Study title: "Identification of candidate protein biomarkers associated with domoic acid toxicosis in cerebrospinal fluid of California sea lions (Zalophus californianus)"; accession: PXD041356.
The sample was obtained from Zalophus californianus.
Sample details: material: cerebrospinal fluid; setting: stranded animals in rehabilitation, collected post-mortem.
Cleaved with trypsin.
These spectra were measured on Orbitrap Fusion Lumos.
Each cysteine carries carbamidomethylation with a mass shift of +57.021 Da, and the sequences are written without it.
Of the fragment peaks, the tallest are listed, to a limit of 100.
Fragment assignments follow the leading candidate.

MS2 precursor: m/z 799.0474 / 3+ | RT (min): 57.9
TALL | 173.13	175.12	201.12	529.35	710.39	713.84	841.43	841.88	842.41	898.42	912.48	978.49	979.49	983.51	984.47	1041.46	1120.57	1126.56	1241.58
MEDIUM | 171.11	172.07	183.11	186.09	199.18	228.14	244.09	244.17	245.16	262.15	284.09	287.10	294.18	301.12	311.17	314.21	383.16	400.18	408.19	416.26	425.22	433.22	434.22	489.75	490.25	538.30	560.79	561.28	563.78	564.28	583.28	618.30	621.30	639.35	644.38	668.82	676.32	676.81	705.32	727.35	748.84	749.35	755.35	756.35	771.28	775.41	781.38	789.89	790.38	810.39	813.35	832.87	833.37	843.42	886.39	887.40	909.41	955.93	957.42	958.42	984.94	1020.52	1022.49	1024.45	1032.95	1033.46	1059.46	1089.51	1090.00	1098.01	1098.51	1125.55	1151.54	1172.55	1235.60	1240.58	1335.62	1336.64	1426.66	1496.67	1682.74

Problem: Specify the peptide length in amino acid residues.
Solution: 21 amino acid residues.

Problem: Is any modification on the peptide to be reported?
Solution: Negative.

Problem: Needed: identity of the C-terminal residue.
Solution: R, that is, arginine.

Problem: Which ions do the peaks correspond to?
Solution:
  173.13 a2
  175.12 y1
  183.11 b2-H2O
  201.12 b2
  287.10 int NGD
  314.21 b3
  400.18 int LNGD
  416.26 y3
  529.35 y4
  560.79 y9^2+
  583.28 b6-NH3
  618.30 y10^2+
  644.38 y5
  668.82 y11^2+
  748.84 y12^2+
  749.35 y12^2+ M+1
  775.41 y6
  832.87 y14-H2O^2+
  833.37 y14-H2O^2+ M+1
  841.88 y14^2+
  898.42 y15^2+
  912.48 y7
  955.93 y16^2+
  983.51 y8
  1032.95 y18-NH3^2+
  1033.46 y18-NH3^2+ M+1
  1041.46 y18^2+
  1098.01 y19^2+
  1098.51 y19^2+ M+1
  1120.57 y9
  1235.60 y10
  1336.64 y11
  1496.67 y12
  1682.74 y14

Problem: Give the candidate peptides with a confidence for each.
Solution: SLLNGDIGECTDHAHMDLQLR
Confidence: confident, 99%
Probably mixed in: GLGQDFHMATLYSR/2 at m/z 798.39, with b2 171.11, b3 228.14, y2 262.15, y3 425.22, y4 538.30, y5 639.35, y6 710.39, b7 755.35, y7 841.43, b8 886.39, y8 978.49, y9 1125.55, y10 1240.58